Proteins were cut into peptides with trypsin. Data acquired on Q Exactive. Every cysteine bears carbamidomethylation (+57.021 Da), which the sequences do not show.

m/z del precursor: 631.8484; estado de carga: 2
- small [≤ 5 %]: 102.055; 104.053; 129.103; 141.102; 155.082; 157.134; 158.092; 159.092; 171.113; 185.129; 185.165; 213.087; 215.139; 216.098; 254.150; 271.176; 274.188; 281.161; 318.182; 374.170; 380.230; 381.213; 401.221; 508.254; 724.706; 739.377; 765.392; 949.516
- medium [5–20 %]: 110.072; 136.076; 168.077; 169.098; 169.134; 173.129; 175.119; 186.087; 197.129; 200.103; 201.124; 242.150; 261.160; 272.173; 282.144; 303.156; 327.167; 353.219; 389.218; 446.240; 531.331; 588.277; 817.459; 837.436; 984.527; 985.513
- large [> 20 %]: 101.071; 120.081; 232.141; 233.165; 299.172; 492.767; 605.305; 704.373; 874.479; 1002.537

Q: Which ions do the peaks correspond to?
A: y5 = 605.305, y8 = 874.479, a2 = 233.165, Imm-F = 120.081, y6 = 704.373, Imm-Q = 101.071, y9 = 1002.537, y9-H2O++ = 492.767, y2 = 232.141, internal LQG = 299.172, y1 = 175.119, b2 = 261.160, y7 = 817.459, y9-NH3 = 985.513, y5++ = 303.156, internal QG = 186.087, b4 = 446.240, internal LQ = 242.150, y5-NH3 = 588.277, internal VP = 197.129, internal VP-CO = 169.134, b3 = 389.218, y9-H2O = 984.527, Imm-E = 102.055, y4 = 508.254, y1-NH3 = 158.092, internal PFE = 374.170, internal GI = 171.113

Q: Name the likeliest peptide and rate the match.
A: FLQGIVPFEGR, firm

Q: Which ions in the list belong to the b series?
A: b2, b3 and b4.

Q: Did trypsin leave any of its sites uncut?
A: The peptide contains none.

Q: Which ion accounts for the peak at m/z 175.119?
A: That's y1 at m/z 175.119, in other words the last residue (R), charge 1+.